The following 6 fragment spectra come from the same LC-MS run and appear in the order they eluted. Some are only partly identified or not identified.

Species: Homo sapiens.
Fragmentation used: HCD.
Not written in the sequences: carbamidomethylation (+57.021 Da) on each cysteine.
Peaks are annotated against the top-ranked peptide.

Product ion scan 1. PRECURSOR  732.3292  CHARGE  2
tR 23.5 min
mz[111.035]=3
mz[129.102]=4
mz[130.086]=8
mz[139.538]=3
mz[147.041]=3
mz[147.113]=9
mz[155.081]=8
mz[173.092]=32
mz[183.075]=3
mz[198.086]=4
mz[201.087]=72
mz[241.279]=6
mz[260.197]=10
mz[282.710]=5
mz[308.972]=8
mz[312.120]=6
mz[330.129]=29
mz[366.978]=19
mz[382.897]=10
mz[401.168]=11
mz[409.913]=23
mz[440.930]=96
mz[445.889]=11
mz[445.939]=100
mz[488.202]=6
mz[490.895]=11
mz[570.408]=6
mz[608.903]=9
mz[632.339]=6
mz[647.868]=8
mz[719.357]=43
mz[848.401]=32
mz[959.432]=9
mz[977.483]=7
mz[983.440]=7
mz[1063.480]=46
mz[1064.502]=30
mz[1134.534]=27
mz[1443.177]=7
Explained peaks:
147.113: y1
260.197: y2
719.357: y6
848.401: y7
1134.534: y10
201.087: b2
330.129: b3
401.168: b4
488.202: b5
129.102: y1-H2O
130.086: y1-NH3
959.432: y8-NH3
183.075: b2-H2O
312.120: b3-H2O
173.092: a2
Peptide: AEEASQESENELK
ID confidence: secure, 99%
Molecular formula: C58H94N16O28; Calculated mass: 1462.6423 Da; Precursor error: +1.0 ppm; Measured neutral mass: 1462.644 Da

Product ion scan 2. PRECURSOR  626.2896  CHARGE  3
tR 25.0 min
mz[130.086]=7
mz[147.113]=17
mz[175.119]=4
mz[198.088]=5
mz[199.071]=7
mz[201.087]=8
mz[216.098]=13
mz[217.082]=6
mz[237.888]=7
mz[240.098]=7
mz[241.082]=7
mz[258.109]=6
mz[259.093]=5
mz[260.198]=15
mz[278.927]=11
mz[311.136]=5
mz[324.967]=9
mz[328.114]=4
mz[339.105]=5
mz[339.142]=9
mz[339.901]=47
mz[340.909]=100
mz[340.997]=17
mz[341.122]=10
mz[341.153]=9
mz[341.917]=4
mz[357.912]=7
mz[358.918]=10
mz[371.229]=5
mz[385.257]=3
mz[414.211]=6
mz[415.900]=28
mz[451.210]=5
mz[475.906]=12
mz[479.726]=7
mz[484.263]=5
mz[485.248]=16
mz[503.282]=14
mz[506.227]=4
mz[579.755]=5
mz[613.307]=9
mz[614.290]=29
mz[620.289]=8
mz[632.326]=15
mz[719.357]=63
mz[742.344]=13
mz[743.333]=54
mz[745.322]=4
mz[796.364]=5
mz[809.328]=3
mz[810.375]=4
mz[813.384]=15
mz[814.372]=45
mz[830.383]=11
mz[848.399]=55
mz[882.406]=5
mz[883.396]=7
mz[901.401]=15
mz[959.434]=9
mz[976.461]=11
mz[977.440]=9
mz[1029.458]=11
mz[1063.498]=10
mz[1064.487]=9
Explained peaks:
147.113: y1
260.198: y2
503.282: y4
632.326: y5
719.357: y6
848.399: y7
976.461: y8
1063.498: y9
414.211: b3
485.248: b4
614.290: b5
743.333: b6
814.372: b7
901.401: b8
451.210: b8++
1029.458: b9
579.755: b10++
809.328: b14++
130.086: y1-NH3
371.229: y3-H2O
830.383: y7-H2O
959.434: y8-NH3
479.726: y8-H2O++
796.364: b7-H2O
883.396: b8-H2O
506.227: b9-H2O++
620.289: prec-H2O+++
198.088: internal SQ-H2O
199.071: internal ES-H2O
201.087: internal Q[+0.9840]A
216.098: internal SQ
217.082: internal ES
241.082: internal EE-H2O
258.109: internal QQ[+0.9840]
259.093: internal EE
Peptide: RQQ[+0.9840]AEEASQESENELK
ID confidence: uncertain, 60%
Alternatives: RQ[+0.9840]QAEEASQESENELK (uncertain, 40%)
The site of the modification is ambiguous.
Measured neutral mass: 1875.847 Da

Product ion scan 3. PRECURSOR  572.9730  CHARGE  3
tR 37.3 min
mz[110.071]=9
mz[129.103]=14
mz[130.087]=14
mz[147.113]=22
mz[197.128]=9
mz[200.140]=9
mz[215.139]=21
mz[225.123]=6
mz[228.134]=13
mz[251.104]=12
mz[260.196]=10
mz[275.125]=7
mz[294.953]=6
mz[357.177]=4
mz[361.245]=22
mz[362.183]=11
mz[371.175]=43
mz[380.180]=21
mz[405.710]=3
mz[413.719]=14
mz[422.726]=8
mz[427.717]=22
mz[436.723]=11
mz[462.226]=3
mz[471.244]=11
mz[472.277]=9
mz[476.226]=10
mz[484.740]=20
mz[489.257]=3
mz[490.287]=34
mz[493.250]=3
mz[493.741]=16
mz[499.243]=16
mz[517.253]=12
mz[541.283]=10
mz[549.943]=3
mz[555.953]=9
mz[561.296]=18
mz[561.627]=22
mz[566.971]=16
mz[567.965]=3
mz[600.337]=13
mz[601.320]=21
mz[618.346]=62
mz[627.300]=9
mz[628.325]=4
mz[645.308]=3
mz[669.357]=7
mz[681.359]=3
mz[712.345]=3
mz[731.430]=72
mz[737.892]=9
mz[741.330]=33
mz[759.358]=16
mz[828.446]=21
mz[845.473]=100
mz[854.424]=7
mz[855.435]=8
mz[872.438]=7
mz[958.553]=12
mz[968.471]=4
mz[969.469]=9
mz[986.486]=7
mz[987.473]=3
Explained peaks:
147.113: y1
260.196: y2
361.245: y3
490.287: y4
618.346: y5
731.430: y6
845.473: y7
958.553: y8
669.357: y11++
737.892: y12++
517.253: b4
645.308: b5
759.358: b6
380.180: b6++
872.438: b7
436.723: b7++
986.486: b8
493.741: b8++
129.103: y1-H2O
130.087: y1-NH3
472.277: y4-H2O
600.337: y5-H2O
601.320: y5-NH3
828.446: y7-NH3
225.123: b2-H2O
362.183: b3-H2O
499.243: b4-H2O
627.300: b5-H2O
371.175: b6-H2O++
854.424: b7-H2O
427.717: b7-H2O++
968.471: b8-H2O
484.740: b8-H2O++
541.283: b9-H2O++
215.139: a2
489.257: a4
566.971: prec-H2O+++
200.140: internal NL-CO
228.134: internal NL
275.125: internal HH
493.250: internal HQNL
110.071: immonium H
855.435: b7-H2O isotope
Peptide: ELHHQNLNLQETLK
ID confidence: secure, 99%
Molecular formula: C74H121N23O24; Calculated mass: 1715.8955 Da; Precursor error: +1.0 ppm; Measured neutral mass: 1715.897 Da

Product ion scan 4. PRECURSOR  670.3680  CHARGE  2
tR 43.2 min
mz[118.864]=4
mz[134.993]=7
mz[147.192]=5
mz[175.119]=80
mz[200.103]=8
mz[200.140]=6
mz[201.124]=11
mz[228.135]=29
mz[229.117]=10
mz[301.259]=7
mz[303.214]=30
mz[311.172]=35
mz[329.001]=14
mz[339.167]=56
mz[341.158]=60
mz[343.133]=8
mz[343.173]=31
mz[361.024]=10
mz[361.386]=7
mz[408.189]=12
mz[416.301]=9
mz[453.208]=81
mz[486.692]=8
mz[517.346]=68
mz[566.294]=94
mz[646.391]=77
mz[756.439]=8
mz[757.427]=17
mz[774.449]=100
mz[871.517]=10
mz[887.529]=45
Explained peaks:
175.119: y1
303.214: y2
416.301: y3
517.346: y4
646.391: y5
774.449: y6
887.529: y7
339.167: b3
453.208: b4
566.294: b5
756.439: y6-H2O
757.427: y6-NH3
311.172: a3
200.140: internal NL-CO
228.135: internal NL
Peptide: [-17.0265]-QNLNLQETLKR
ID confidence: secure, 99%
Molecular formula: C57H98N18O19; Calculated mass: 1338.7256 Da; Precursor error: -3.1 ppm; Measured neutral mass: 1338.721 Da

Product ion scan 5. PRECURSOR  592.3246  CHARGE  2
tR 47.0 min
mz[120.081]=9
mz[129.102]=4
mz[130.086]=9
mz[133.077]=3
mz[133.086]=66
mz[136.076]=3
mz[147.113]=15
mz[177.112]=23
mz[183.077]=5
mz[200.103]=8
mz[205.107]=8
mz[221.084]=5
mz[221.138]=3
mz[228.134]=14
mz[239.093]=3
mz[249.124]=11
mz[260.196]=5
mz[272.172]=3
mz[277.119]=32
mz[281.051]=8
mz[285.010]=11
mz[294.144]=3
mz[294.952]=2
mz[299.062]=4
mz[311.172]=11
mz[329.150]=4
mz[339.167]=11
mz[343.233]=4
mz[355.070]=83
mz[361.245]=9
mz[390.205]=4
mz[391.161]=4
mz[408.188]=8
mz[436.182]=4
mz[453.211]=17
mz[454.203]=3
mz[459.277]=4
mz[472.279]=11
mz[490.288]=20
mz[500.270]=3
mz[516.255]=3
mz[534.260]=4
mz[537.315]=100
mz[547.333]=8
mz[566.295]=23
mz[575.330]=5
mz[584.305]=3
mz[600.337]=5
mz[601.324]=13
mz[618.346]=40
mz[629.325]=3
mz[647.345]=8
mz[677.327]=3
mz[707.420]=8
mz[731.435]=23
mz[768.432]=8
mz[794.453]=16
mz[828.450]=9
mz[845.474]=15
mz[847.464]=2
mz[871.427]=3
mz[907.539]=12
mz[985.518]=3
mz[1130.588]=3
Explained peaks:
147.113: y1
260.196: y2
361.245: y3
490.288: y4
618.346: y5
731.435: y6
845.474: y7
339.167: b3
453.211: b4
566.295: b5
129.102: y1-H2O
130.086: y1-NH3
343.233: y3-H2O
472.279: y4-H2O
600.337: y5-H2O
601.324: y5-NH3
828.450: y7-NH3
436.182: b4-NH3
677.327: b6-NH3
311.172: a3
Peptide: [-17.0265]-QNLNLQETLK
ID confidence: probable, 90%
Molecular formula: C51H86N14O18; Calculated mass: 1182.6245 Da; Precursor error: +8.6 ppm; Measured neutral mass: 1182.635 Da

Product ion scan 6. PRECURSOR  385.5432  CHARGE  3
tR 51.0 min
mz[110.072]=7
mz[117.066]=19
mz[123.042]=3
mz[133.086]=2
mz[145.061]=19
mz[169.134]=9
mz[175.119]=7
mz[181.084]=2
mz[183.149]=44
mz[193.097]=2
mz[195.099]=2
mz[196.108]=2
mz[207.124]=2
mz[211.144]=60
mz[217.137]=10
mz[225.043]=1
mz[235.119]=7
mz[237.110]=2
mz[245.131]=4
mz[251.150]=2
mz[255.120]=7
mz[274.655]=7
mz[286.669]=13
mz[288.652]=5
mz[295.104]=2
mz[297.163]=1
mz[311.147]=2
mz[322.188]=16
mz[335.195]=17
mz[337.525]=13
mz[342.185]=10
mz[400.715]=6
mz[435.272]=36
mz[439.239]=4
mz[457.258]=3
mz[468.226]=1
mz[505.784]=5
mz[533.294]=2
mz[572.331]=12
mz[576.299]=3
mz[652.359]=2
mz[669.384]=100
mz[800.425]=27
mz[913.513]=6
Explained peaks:
175.119: y1
322.188: y2
435.272: y3
572.331: y4
286.669: y4++
669.384: y5
335.195: y5++
800.425: y6
400.715: y6++
913.513: y7
457.258: y7++
505.784: y8++
337.525: y8+++
145.061: b2
652.359: y5-NH3
468.226: b5-H2O
117.066: a2
183.149: internal PL-CO
207.124: internal PH-CO
211.144: internal PL
217.137: internal LM-CO
235.119: internal PH
245.131: internal LM
251.150: internal HL
342.185: internal PLM
439.239: internal PLMP
576.299: internal PLMPH
110.072: immonium H
Peptide: GSPLMPHLFR
ID confidence: secure, 99%
Molecular formula: C53H83N15O12S; Calculated mass: 1153.6066 Da; Precursor error: +1.0 ppm; Measured neutral mass: 1153.608 Da